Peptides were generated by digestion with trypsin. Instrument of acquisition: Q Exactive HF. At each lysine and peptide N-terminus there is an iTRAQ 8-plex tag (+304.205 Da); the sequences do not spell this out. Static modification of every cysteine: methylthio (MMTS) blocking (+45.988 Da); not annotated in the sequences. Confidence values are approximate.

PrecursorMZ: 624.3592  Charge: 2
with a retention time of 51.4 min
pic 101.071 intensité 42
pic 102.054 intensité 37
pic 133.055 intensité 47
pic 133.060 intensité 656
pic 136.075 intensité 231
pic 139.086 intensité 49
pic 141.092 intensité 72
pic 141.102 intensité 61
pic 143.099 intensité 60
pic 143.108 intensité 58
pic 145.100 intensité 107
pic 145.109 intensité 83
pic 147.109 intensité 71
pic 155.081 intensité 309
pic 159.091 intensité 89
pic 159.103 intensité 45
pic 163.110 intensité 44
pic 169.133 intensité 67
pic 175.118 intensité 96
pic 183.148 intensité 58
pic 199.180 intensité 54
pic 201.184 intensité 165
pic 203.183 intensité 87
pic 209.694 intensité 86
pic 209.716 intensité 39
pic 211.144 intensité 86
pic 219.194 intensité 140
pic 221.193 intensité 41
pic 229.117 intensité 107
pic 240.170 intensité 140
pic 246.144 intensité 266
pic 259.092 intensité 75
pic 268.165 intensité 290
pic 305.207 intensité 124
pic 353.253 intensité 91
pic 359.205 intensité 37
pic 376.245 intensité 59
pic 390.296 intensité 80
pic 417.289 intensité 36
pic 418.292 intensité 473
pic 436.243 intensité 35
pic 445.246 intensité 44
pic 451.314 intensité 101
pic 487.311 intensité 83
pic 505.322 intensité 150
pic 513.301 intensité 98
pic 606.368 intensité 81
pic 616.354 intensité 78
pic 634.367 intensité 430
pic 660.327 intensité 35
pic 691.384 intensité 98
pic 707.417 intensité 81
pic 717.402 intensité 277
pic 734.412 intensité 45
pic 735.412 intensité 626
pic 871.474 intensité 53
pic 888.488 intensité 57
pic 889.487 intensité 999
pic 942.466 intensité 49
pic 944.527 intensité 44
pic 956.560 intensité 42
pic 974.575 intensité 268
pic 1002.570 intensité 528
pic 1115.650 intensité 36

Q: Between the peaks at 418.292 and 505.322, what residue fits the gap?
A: Delta = 87.030; match: serine (S) (residue mass 87.032).

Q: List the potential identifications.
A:
- LSETPGLIN - 99%

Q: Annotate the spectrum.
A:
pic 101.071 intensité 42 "n/a"
pic 102.054 intensité 37 "Imm-E"
pic 133.055 intensité 47 "n/a"
pic 133.060 intensité 656 "y1"
pic 136.075 intensité 231 "n/a"
pic 139.086 intensité 49 "n/a"
pic 141.092 intensité 72 "n/a"
pic 141.102 intensité 61 "n/a"
pic 143.099 intensité 60 "n/a"
pic 143.108 intensité 58 "n/a"
pic 145.100 intensité 107 "n/a"
pic 145.109 intensité 83 "n/a"
pic 147.109 intensité 71 "n/a"
pic 155.081 intensité 309 "int(PG)"
pic 159.091 intensité 89 "n/a"
pic 159.103 intensité 45 "n/a"
pic 163.110 intensité 44 "n/a"
pic 169.133 intensité 67 "n/a"
pic 175.118 intensité 96 "n/a"
pic 183.148 intensité 58 "n/a"
pic 199.180 intensité 54 "n/a"
pic 201.184 intensité 165 "n/a"
pic 203.183 intensité 87 "n/a"
pic 209.694 intensité 86 "n/a"
pic 209.716 intensité 39 "n/a"
pic 211.144 intensité 86 "n/a"
pic 219.194 intensité 140 "n/a"
pic 221.193 intensité 41 "n/a"
pic 229.117 intensité 107 "y2-NH3"
pic 240.170 intensité 140 "n/a"
pic 246.144 intensité 266 "y2"
pic 259.092 intensité 75 "n/a"
pic 268.165 intensité 290 "int(PGL)"
pic 305.207 intensité 124 "n/a"
pic 353.253 intensité 91 "n/a"
pic 359.205 intensité 37 "n/a"
pic 376.245 intensité 59 "n/a"
pic 390.296 intensité 80 "a1"
pic 417.289 intensité 36 "n/a"
pic 418.292 intensité 473 "b1"
pic 436.243 intensité 35 "n/a"
pic 445.246 intensité 44 "n/a"
pic 451.314 intensité 101 "n/a"
pic 487.311 intensité 83 "b2-H2O"
pic 505.322 intensité 150 "b2"
pic 513.301 intensité 98 "y5"
pic 606.368 intensité 81 "a3"
pic 616.354 intensité 78 "b3-H2O"
pic 634.367 intensité 430 "b3"
pic 660.327 intensité 35 "n/a"
pic 691.384 intensité 98 "n/a"
pic 707.417 intensité 81 "a4"
pic 717.402 intensité 277 "b4-H2O"
pic 734.412 intensité 45 "n/a"
pic 735.412 intensité 626 "b4"
pic 871.474 intensité 53 "b6-H2O"
pic 888.488 intensité 57 "n/a"
pic 889.487 intensité 999 "b6"
pic 942.466 intensité 49 "n/a"
pic 944.527 intensité 44 "n/a"
pic 956.560 intensité 42 "n/a"
pic 974.575 intensité 268 "a7"
pic 1002.570 intensité 528 "b7"
pic 1115.650 intensité 36 "b8"

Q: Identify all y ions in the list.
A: y1, y2 and y5.